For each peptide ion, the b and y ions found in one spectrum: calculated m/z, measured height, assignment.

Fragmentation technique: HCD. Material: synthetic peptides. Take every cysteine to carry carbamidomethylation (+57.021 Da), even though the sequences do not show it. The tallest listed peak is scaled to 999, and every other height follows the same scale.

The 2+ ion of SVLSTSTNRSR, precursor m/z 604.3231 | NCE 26
175.12 [749][y1+] 187.11 [999][b2+] 300.19 [250][b3+] 511.27 [749][y9++]

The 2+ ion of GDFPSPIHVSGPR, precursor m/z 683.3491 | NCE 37
173.06 [549][b2+] 175.12 [250][y1+] 272.17 [480][y2+] 320.12 [130][b3+] 326.68 [639][y6++] 329.19 [130][y3+] 383.22 [90][y7++] 416.23 [500][y4+] 417.18 [40][b4+] 426.21 [20][b8++]
431.75 [599][y8++] 475.26 [270][y9++] 504.21 [20][b5+] 515.29 [500][y5+] 523.79 [170][y10++] 597.32 [60][y11++] 652.35 [829][y6+] 714.35 [10][b7+] 765.44 [200][y7+] 851.40 [10][b8+]
862.49 [999][y8+] 949.52 [569][y9+] 1046.57 [729][y10+] 1193.64 [20][y11+]

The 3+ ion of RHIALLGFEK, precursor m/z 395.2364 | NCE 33
147.11 [250][y1+] 147.59 [100][b2++] 204.13 [200][b3++] 239.65 [260][b4++] 276.16 [210][y2+] 294.17 [999][b2+] 296.19 [40][b5++] 381.24 [20][b7++] 407.25 [290][b3+] 423.22 [130][y3+]
478.29 [719][b4+] 480.25 [529][y4+] 591.37 [370][b5+] 593.33 [320][y5+] 704.46 [10][b6+] 706.41 [110][y6+] 761.48 [100][b7+] 777.45 [60][y7+]

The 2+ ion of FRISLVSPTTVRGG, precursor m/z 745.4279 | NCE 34
133.06 [60][y2+] 289.16 [200][y3+] 304.18 [659][b2+] 388.23 [100][y4+] 417.26 [80][b3+] 489.28 [100][y5+] 504.29 [420][b4+] 617.38 [160][b5+] 671.89 [180][y13++] 679.40 [519][b12++]
687.38 [599][y7+] 716.45 [599][b6+] 774.41 [999][y8+] 803.48 [619][b7+] 873.48 [739][y9+] 986.56 [340][y10+] 1001.58 [160][b9+] 1073.59 [679][y11+] 1102.63 [180][b10+] 1186.68 [839][y12+]
1201.69 [80][b11+]

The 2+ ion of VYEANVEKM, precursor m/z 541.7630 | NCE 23
150.06 [80][y1+] 263.14 [480][b2+] 278.15 [110][y2+] 392.18 [140][b3+] 407.20 [70][y3+] 410.70 [10][y7++] 463.22 [30][b4+] 467.24 [30][b8++] 492.23 [120][y8++] 506.26 [40][y4+]
577.26 [40][b5+] 620.31 [100][y5+] 676.33 [50][b6+] 691.34 [290][y6+] 805.37 [90][b7+] 820.39 [999][y7+] 933.47 [50][b8+] 983.45 [270][y8+]

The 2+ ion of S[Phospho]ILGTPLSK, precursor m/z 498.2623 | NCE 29
147.11 [40][y1+] 234.14 [90][y2+] 281.09 [120][b2+] 358.22 [160][y7++] 394.17 [40][b3+] 444.28 [300][y4+] 545.33 [100][y5+] 602.35 [999][y6+] 715.43 [929][y7+] 828.52 [30][y8+]

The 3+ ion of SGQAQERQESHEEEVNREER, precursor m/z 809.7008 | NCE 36
145.06 [60][b2+] 175.12 [599][y1+] 273.12 [220][b3+] 304.16 [999][y2+] 344.16 [100][b4+] 401.71 [120][y6++] 433.20 [60][y3+] 466.23 [350][y7++] 530.75 [370][y8++] 595.28 [70][y9++]
619.78 [120][b11++] 684.30 [210][b12++] 707.32 [470][y11++] 748.82 [230][b13++] 813.34 [190][b14++] 835.87 [220][y13++] 997.95 [80][b17++] 1014.46 [350][b9+] 1062.47 [659][b18++] 1101.49 [110][b10+]
1126.99 [529][b19++] 1367.59 [70][b12+]

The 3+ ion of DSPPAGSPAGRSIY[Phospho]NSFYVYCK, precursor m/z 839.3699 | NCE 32
147.11 [81][y1+] 203.07 [27][b2+] 300.12 [27][b3+] 307.14 [432][y2+] 397.17 [27][b4+] 470.21 [486][y3+] 569.28 [162][y4+] 709.32 [54][b8+] 718.81 [54][b14++] 732.34 [108][y5+]
868.88 [27][y13++] 879.41 [27][y6+] 952.92 [378][y15++] 966.44 [27][y7+] 996.44 [108][y16++] 1024.95 [351][y17++] 1060.47 [378][y18++] 1080.48 [54][y8+] 1109.00 [999][y19++] 1157.52 [81][y20++]
1323.51 [27][y9+]

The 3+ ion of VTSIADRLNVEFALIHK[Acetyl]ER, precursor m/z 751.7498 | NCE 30
175.12 [90][y1+] 201.12 [220][b2+] 304.16 [30][y2+] 306.17 [240][y4++] 362.71 [130][y5++] 419.25 [110][y6++] 454.77 [90][y7++] 474.27 [210][y3+] 485.77 [70][b9++] 528.30 [190][y8++]
535.30 [70][b10++] 599.82 [210][b11++] 611.33 [719][y4+] 673.36 [160][b12++] 708.88 [120][b13++] 724.41 [480][y5+] 743.40 [30][b7+] 833.97 [150][y13++] 837.49 [310][y6+] 890.49 [40][b16++]
891.49 [130][y14++] 908.53 [220][y7+] 927.01 [400][y15++] 970.53 [150][b9+] 983.55 [190][y16++] 1027.06 [999][y17++] 1040.07 [30][b18++] 1055.60 [210][y8+] 1069.60 [130][b10+] 1077.59 [400][y18++]
1184.64 [80][y9+] 1198.64 [200][b11+] 1416.75 [120][b13+] 1529.83 [70][b14+] 1642.92 [40][b15+]